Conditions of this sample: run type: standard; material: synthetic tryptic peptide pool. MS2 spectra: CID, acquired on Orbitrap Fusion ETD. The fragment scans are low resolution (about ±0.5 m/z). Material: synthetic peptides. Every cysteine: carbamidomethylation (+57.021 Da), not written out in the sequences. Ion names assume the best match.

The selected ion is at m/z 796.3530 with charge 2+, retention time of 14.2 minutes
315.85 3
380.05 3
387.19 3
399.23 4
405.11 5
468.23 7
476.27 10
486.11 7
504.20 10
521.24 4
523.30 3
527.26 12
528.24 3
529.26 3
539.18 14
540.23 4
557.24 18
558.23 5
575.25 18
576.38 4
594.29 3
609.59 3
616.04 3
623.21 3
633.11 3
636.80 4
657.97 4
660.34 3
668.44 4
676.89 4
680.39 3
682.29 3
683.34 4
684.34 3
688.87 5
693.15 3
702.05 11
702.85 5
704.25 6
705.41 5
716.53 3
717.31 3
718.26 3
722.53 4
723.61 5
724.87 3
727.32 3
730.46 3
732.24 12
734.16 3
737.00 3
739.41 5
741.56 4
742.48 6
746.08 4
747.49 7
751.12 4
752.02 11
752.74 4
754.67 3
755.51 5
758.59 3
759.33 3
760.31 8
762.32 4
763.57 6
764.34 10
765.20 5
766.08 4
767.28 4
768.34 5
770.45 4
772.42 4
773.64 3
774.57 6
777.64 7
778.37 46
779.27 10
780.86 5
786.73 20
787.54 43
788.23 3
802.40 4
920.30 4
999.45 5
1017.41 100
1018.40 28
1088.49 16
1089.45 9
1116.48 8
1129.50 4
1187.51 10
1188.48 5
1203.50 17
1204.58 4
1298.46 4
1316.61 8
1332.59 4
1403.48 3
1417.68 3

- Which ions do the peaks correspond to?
  y9+ or b10+ 1017.41; prec-H2O++ 787.54; b6+ or y5+ 575.25; b6-H2O+ 557.24; y11+ 1203.50; y10+ 1088.49; b5+ 504.20; b12+ 1187.51; y4+ 476.27; y10+ isotope 1089.45; b11+ 1116.48; b13+ 1316.61; b5-H2O+ 486.11; y6+ 704.25; b12+ isotope 1188.48; y3+ 405.11; b6-H2O+ isotope 558.23; y11+ isotope 1204.58; b13-H2O+ 1298.46; y12+ 1332.59; y3-H2O+ 387.19; b8+ 759.33

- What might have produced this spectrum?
  TSAEDAPSEEVAEEK (99%)